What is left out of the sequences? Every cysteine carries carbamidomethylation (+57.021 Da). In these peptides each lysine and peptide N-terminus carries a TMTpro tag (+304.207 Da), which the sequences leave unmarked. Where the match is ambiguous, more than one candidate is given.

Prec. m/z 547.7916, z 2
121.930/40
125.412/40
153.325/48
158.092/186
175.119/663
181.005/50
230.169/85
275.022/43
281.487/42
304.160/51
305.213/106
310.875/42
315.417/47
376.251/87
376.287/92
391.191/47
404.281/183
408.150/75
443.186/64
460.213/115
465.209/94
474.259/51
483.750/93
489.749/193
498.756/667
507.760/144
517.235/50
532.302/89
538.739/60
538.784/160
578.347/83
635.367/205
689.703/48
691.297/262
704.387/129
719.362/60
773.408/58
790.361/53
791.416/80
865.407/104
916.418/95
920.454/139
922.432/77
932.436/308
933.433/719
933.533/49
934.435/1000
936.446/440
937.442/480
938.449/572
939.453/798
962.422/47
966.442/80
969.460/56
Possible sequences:
1) VSSGS(-h2o)SER - 0.80
2) VSSGSS(-h2o)ER - 0.10
From protein: Cytokine-like nuclear factor N-PAC (GLYR1, Q49A26) | Taxon: Homo sapiens
Labelled peaks (top candidate): 175.119 [y1 +R], 304.160 [y2 +E], 391.191 [y3 +S], 460.213 [y4 +S(-h2o)], 517.235 [y5 +G], 691.297 [y7 +SS], 404.281 [b1 +V], 578.347 [b3 +SS], 635.367 [b4 +G], 704.387 [b5 +S(-h2o)], 791.416 [b6 +S], 920.454 [b7 +E], 158.092 [y1-NH3], 443.186 [y4-NH3], 773.408 [b6-H2O], 376.287 [a1], 538.784 [prec-H2O++], 305.213 [intact tag]

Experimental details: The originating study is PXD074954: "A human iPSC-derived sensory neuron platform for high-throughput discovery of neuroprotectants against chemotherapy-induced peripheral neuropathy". Species sampled: Homo sapiens. SDS lysis, reduction/alkylation, methanol/chloroform precipitation, Lys-C/trypsin digestion, Fe-NTA phosphopeptide enrichment, TMTpro 18plex labelling, high-pH reversed-phase fractionation into 24 fractions, LC-MS/MS on Orbitrap Ascend. The sample: run type: fraction series; extract: Fe-NTA phosphopeptide enrichment; fraction: 4. The enzyme used for digestion was trypsin. Instrument: Orbitrap Ascend; fragmentation: HCD.